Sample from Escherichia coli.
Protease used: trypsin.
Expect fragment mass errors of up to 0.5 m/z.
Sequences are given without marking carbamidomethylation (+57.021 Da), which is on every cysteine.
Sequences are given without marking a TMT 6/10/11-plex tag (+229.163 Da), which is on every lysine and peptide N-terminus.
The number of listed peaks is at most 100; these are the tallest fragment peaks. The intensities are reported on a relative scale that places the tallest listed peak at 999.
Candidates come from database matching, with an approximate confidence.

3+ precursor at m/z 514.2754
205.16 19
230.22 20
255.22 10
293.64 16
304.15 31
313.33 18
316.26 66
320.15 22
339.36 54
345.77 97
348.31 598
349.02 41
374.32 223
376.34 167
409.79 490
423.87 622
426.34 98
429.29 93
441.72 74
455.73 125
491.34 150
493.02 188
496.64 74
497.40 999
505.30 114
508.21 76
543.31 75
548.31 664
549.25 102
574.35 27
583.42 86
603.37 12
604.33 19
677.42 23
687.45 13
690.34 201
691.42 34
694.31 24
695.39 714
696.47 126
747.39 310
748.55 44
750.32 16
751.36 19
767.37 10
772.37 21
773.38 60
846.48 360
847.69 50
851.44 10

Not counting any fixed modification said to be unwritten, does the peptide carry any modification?
Yes. What should be reported: oxidation on M4 and oxidation on M7.

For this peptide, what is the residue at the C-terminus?
K, that is, lysine.

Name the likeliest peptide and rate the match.
EALM[Oxidation]GVM[Oxidation]GDK - 99%

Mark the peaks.
497.40 -> b_7²⁺; 695.39 -> y_4; 548.31 -> y_3; 423.87 -> b_6²⁺; 348.31 -> y_4²⁺; 846.48 -> b_6; 747.39 -> b_5; 374.32 -> b_5²⁺; 690.34 -> b_4; 376.34 -> y_1; 491.34 -> y_2; 696.47 -> y_4 M+1; 549.25 -> y_3 M+1; 426.34 -> y_6²⁺; 345.77 -> b_4²⁺; 583.42 -> b_9²⁺; 543.31 -> b_3; 748.55 -> b_5 M+1; 691.42 -> b_4 M+1; 574.35 -> b_9-H2O²⁺; 677.42 -> y_4-H2O; 851.44 -> y_6

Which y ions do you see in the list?
y1, y2, y3, y4 and y6.

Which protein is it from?
Protein translocase subunit SecD (secD, P0AG91), residues 89 to 98.

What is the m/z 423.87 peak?
The peak at m/z 423.87 is b_6²⁺: the first 6 residues (EALMGV), charge 2+.